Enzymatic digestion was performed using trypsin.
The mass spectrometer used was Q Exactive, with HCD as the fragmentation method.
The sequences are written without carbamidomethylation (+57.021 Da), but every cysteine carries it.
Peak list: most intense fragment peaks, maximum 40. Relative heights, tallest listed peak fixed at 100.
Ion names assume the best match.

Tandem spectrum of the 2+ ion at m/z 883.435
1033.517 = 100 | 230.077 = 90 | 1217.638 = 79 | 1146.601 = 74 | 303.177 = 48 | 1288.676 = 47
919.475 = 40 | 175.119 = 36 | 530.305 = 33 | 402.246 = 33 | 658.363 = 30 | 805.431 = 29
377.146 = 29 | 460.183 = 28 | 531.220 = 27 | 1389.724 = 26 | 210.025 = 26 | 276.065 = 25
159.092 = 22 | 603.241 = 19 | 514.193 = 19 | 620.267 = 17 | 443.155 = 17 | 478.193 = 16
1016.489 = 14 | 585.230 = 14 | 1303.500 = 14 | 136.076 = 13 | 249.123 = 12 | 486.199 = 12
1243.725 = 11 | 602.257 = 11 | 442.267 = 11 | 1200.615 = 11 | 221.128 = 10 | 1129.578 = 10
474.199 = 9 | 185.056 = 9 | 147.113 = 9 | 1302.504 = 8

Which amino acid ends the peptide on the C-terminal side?
Arginine [R].

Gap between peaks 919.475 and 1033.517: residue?
Taking the difference yields 114.042, in agreement with asparagine (N), residue mass 114.043.

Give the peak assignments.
{"175.12": "y1", "221.13": "internal FT-CO", "230.08": "b2", "249.12": "internal FT", "303.18": "y2", "377.15": "b3", "402.25": "y3", "460.18": "b4-H2O", "478.19": "b4", "530.31": "y4", "531.22": "b5-H2O", "602.26": "b6-H2O", "603.24": "b6-NH3", "620.27": "b6", "658.36": "y5", "805.43": "y6", "919.48": "y7", "1016.49": "y8-NH3", "1033.52": "y8", "1129.58": "y9-NH3", "1146.60": "y9", "1200.62": "y10-NH3", "1217.64": "y10", "1288.68": "y11", "1389.72": "y12"}

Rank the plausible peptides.
DNFTAALNNFQQVQR
Assignment confidence: 99%

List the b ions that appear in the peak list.
b2, b3, b4 and b6.

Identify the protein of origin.
t-SNARE coiled-coil homology domain-containing protein (PLOB_00027810, A0ABN8NTP0), residues 106 to 120.

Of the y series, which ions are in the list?
y1, y2, y3, y4, y5, y6, y7, y8, y9, y10, y11 and y12.

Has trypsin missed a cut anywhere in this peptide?
It has none.